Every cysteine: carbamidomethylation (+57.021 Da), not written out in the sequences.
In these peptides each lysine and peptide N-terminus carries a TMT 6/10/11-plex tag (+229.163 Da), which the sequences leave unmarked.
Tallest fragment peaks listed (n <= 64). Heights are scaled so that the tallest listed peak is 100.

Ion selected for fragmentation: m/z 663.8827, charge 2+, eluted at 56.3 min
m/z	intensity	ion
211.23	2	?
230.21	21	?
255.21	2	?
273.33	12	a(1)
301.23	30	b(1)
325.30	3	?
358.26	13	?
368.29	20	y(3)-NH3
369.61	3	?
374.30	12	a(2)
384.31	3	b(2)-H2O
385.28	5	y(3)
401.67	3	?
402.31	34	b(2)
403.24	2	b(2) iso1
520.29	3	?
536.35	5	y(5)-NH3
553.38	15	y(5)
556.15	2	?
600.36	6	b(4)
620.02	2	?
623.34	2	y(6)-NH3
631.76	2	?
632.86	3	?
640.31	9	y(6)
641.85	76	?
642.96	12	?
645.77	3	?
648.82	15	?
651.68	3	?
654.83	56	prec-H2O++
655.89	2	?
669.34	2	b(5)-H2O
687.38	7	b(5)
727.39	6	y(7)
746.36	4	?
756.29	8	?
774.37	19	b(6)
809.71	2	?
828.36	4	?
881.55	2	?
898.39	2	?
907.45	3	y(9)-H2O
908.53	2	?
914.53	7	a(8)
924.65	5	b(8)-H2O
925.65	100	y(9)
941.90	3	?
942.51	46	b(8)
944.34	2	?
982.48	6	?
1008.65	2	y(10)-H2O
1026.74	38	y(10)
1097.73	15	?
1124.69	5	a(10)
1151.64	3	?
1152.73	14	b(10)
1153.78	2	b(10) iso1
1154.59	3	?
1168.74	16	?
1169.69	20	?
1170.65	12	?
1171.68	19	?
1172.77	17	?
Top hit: ATPTSSPAPIR (0.99)
Mods: only the fixed ones; Elemental formula: C55[13C]4H100N15[15N]O18; Calculated mass: 1325.7506 Da; Bond coverage: 7 of 10; Protein: Alpha-1,4 glucan phosphorylase (PAPYR_3115, A0ABQ8UUU0); Residues: 16-26; Species: Paratrimastix pyriformis; Precursor neutral mass: 1325.751 Da

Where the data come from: Sample: Paratrimastix pyriformis. Protease: trypsin. MS/MS on Orbitrap Fusion, fragmentation by CID. Low-resolution MS/MS; allow 0.5 m/z on fragment masses.